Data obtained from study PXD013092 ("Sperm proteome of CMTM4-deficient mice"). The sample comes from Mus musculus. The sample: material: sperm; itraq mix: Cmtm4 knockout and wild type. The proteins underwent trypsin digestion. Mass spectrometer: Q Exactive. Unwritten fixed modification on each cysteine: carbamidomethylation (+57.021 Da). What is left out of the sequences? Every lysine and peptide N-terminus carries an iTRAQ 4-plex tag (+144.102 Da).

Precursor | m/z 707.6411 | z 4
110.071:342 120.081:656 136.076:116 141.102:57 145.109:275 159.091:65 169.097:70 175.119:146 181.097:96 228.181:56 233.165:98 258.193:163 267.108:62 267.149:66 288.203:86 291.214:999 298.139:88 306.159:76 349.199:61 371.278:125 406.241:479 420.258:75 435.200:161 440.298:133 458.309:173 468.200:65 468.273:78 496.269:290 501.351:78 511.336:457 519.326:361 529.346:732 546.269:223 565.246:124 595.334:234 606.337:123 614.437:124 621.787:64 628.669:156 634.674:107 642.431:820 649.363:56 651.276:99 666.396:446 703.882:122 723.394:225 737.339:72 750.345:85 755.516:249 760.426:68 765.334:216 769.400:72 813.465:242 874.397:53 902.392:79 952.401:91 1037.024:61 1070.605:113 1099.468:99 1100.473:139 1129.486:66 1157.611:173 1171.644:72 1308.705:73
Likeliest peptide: LLSALLPAEHCGIHTGSLFFIDK
Probability correct: 99%
Molecular formula: C125[13C]6H207N31[15N]2O34S | Calculated mass: 2826.5346 Da | Precursor mass error: +0.2 ppm | Share of listed intensity explained: 68% | Bond coverage: 16 of 22 | Organism: Mus musculus | Order taken from the database: P7-G12, G16-S17
Fragment matches: 110.071 (immonium H); 120.081 (immonium F); 141.102 (internal-PA-CO); 145.109 (whole tag); 169.097 (internal-PA); 258.193 (b1); 267.108 (internal-EH); 291.214 (y1); 298.139 (internal-PAE); 371.278 (b2); 406.241 (y2); 435.200 (internal-PAEH); 440.298 (b3-H2O); 458.309 (b3); 468.200 (internal-HCGI); 501.351 (a4); 511.336 (b4-H2O); 519.326 (y3); 529.346 (b4); 614.437 (a5); 634.674 (b17(3+)); 642.431 (b5); 649.363 (y4-NH3); 666.396 (y4); 703.882 (b12(2+)); 755.516 (b6); 760.426 (b13(2+)); 813.465 (y5); 1037.024 (y17(2+)); 1070.605 (y8); 1171.644 (y9); 1308.705 (y10)